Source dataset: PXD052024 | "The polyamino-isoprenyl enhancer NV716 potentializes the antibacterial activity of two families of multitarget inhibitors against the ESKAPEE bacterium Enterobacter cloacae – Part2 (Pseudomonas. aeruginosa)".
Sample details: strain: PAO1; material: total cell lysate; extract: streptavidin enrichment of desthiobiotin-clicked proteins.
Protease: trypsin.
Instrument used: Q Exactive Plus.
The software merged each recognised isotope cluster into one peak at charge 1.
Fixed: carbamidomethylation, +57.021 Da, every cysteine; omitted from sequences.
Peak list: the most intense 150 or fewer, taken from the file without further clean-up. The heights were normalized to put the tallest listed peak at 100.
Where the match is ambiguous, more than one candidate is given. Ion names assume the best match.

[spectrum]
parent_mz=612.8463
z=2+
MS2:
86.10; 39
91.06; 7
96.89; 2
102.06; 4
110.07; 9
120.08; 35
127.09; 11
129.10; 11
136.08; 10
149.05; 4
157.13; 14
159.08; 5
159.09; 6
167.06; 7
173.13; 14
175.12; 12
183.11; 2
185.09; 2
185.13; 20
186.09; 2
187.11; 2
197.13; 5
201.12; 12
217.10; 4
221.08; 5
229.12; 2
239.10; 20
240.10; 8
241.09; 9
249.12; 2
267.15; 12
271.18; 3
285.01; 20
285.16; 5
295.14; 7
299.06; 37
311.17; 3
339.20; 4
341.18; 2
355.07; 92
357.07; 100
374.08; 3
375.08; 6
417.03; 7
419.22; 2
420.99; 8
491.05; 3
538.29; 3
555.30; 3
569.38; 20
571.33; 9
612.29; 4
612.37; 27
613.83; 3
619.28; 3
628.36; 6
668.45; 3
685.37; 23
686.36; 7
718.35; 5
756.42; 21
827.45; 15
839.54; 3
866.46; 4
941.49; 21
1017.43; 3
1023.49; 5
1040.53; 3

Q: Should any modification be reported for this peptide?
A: None to report.

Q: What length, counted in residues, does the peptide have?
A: It has 12 residues.

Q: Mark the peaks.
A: 86.10 immonium L/I, 685.37 y6, 941.49 y9, 756.42 y7, 185.13 b2, 827.45 y8, 157.13 a2, 175.12 y1, 159.09 immonium W, 628.36 y5, 285.16 int. VNA

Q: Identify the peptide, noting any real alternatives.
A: ALVNAAGPWVAR
Posterior probability: 99%
Not ruled out: none

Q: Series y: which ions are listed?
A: y1, y5, y6, y7, y8 and y9.

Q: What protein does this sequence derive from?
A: Glycerol-3-phosphate dehydrogenase (glpD, P52111), residues 211 to 222.

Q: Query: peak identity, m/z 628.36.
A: It is y5 at m/z 628.36: the last 5 residues (PWVAR), charge 1+.